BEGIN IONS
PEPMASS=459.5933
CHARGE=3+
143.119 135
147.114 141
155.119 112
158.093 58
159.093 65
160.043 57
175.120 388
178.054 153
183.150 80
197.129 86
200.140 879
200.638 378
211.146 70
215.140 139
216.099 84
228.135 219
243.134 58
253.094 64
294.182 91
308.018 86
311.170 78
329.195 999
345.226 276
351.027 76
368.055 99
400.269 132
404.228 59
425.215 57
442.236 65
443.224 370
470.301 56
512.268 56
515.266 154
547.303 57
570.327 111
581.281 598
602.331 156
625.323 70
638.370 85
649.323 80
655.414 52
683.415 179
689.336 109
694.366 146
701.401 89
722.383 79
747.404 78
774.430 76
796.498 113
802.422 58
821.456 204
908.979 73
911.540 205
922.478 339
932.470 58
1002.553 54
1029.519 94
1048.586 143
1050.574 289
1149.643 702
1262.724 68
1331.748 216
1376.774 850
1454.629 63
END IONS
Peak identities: 175.120 is y1 +R, 329.195 is y3 +PG, 581.281 is y5 +HD, 694.366 is y6 +I, 404.228 is y7 2+ +I, 922.478 is y8 +D, 1050.574 is y9 +K, 1149.643 is y10 +V, 1262.724 is y11 +I, 228.135 is b2 +[Carbamidomethyl]-GI, 570.327 is b5 +VKD, 683.415 is b6 +I, 796.498 is b7 +I, 1048.586 is b9 +HD, 158.093 is y1-NH3, 200.140 is a2, 655.414 is a6, 1376.774 is precursor, 253.094 is internal HD, 470.301 is internal KDII
Best match: [Carbamidomethyl]-GIVKDIIHDPGR [80%]

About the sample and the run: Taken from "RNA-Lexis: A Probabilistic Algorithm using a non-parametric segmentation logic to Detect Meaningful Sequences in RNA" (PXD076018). Derived from Homo sapiens. Protease for the digest: trypsin. Note that the instrument was Orbitrap Exploris 480. Multiply charged fragments may be listed at their singly charged m/z, since the data were charge-deconvoluted.